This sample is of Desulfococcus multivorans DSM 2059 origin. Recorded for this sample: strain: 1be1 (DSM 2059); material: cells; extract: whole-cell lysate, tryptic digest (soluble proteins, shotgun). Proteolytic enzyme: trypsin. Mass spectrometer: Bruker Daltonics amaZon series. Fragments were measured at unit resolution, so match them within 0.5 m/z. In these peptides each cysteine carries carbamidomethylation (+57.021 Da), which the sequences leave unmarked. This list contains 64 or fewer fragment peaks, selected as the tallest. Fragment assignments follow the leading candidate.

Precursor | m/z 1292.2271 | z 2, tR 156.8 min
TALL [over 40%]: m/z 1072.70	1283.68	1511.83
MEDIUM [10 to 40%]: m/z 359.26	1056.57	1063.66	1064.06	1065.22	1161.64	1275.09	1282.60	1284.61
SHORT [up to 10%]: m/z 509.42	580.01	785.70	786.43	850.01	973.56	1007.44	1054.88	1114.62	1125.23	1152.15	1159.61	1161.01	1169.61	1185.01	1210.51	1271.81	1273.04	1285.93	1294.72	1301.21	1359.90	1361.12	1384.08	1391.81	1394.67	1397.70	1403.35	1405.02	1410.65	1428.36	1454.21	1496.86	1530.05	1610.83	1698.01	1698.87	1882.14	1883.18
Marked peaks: 359.26 y3; 973.56 y9; 1072.70 y10; 1359.90 y13; 1882.14 y18; 1007.44 y19(2+); 1063.66 y20(2+); 1511.83 b15; 1610.83 b16; 1283.68 parent-H2O(2+); 1883.18 y18 M+1
Hits: {"ITAGDIMSPKPITADVSTPLTDIVK": "probable, 90%"}
Modified residues: none
Formula: C114H195N27O38S
Calculated mass: 2582.3877 Da
Precursor error: +20.1 ppm
Backbone bonds with an ion: 7 of 24
Protein: Transcriptional regulator, Rrf2 family (dsmv_2289, S7TVG4)
Location: 69-93
Observed mass: 2582.440 Da
Order not shown by the fragments: I1-D5, S8-I12, T13-D15, S17-D22, I23-K25